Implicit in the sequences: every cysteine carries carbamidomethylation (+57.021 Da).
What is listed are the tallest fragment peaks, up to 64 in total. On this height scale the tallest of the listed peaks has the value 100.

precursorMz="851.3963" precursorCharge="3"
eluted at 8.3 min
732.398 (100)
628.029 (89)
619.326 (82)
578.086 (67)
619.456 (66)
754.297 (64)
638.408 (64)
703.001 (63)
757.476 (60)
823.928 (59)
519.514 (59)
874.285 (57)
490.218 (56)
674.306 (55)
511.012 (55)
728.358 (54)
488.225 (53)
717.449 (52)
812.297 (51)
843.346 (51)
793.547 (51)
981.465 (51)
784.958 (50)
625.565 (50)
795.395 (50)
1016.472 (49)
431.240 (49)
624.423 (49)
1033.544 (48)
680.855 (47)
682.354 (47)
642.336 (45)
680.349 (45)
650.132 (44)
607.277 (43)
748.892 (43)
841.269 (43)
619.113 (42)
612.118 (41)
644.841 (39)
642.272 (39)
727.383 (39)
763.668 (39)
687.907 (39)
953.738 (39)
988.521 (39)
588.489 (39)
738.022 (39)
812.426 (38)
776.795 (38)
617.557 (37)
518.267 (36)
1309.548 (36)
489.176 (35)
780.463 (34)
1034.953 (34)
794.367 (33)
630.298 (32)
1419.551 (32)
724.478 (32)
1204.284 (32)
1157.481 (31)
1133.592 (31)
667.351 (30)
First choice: DQELSSDSTTEPETATQLTSQQR (90%)
Mods: none
Monoisotopic mass: 2551.1522 Da
Mass error: +5.8 ppm
Cleavages seen: 7 of 22
Organism: Mus musculus
Marked peaks: {"431.24": "y3+", "518.27": "y4+", "619.33": "y5+", "642.27": "b6-H2O+", "680.35": "y12++", "680.86": "y12++ isotope", "732.40": "y6+", "795.40": "y14++", "981.47": "y18-H2O++", "1133.59": "y10+", "1419.55": "b13+"}

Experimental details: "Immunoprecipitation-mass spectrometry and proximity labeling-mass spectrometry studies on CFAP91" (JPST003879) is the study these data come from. The sample analysed here came from Mus musculus. Sample conditions: method: nanoLC-MS/MS, timsTOF Pro. Protease for the digest: trypsin.